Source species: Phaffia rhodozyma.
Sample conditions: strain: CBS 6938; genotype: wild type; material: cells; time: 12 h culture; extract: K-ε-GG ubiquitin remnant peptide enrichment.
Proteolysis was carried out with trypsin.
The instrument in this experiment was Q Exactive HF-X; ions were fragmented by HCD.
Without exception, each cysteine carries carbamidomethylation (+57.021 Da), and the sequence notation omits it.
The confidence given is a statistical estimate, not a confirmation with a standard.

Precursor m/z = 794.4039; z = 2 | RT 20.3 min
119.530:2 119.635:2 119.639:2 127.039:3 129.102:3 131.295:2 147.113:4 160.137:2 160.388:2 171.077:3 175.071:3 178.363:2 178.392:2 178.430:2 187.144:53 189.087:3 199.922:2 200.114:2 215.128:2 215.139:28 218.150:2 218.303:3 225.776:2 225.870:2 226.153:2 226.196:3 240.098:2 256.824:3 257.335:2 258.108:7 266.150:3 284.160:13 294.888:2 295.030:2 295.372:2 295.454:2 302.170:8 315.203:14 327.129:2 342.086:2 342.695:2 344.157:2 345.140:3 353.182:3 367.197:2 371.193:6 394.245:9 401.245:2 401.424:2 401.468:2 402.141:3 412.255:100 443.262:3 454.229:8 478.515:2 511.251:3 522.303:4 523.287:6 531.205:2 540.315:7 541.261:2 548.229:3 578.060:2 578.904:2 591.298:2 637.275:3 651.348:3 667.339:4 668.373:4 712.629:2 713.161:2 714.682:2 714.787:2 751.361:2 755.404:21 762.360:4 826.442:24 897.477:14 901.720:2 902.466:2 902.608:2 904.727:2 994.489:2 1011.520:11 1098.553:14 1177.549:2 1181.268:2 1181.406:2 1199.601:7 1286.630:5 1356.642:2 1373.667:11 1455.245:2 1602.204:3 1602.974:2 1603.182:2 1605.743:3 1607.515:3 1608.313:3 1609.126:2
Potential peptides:
1. TLSSTSNAASQQPPAK	0.99
Modifications: none | Intensity explained: 70% | Cleavages seen: 14 of 15 | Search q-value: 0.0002 | From protein: Uracil-DNA glycosylase (UNG1, A0A0F7SWY2) | Location: 6-21 | Species: Phaffia rhodozyma | Precursor neutral mass: 1586.793 Da
Marked peaks: 129.102 is y1-H2O, 147.113 is y1, 171.077 is internal ST-H2O, 175.071 is internal SS, 187.144 is a2, 189.087 is internal ST, 215.139 is b2, 218.150 is y2, 266.150 is internal PPA, 284.160 is b3-H2O, 302.170 is b3, 315.203 is y3, 344.157 is internal SQQ, 371.193 is b4-H2O, 394.245 is y4-H2O, 412.255 is y4, 523.287 is y5-NH3, 540.315 is y5, 591.298 is y12-H2O^2+, 651.348 is y6-NH3, 668.373 is y6, 755.404 is y7, 762.360 is b8, 826.442 is y8, 897.477 is y9, 994.489 is y10-NH3, 1011.520 is y10, 1098.553 is y11, 1199.601 is y12, 1286.630 is y13, 1356.642 is y14-NH3, 1373.667 is y14